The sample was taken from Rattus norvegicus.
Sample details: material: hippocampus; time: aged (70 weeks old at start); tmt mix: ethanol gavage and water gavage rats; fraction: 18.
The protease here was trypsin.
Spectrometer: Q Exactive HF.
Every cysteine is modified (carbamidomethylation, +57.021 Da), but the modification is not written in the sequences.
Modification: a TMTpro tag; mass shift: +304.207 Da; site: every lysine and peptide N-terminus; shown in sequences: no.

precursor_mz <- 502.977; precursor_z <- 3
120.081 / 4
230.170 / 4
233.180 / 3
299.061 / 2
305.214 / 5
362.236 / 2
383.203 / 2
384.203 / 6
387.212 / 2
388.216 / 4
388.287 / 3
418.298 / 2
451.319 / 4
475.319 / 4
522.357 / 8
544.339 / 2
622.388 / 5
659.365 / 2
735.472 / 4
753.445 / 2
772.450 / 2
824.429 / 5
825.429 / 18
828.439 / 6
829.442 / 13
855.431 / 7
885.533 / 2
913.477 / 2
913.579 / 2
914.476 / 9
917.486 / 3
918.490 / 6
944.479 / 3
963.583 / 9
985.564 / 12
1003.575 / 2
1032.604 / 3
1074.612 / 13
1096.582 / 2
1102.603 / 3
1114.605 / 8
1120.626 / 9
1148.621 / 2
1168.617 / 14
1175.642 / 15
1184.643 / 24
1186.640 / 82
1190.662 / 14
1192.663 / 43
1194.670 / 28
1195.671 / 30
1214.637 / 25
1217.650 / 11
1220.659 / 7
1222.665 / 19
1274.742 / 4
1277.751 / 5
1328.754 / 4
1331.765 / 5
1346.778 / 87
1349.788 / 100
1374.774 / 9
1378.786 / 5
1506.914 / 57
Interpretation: GLFIIDAK with a sodium ion in place of a proton (+21.982 Da) (unlocalised), probability 40%
Ion assignments: {"120.08": "F immonium", "305.21": "intact tag", "362.24": "b1", "451.32": "y1", "475.32": "b2", "522.36": "y2", "622.39": "b3", "659.37": "y3", "735.47": "b4", "772.45": "y4", "885.53": "y5", "985.56": "b6", "1032.60": "y6", "1506.91": "p"}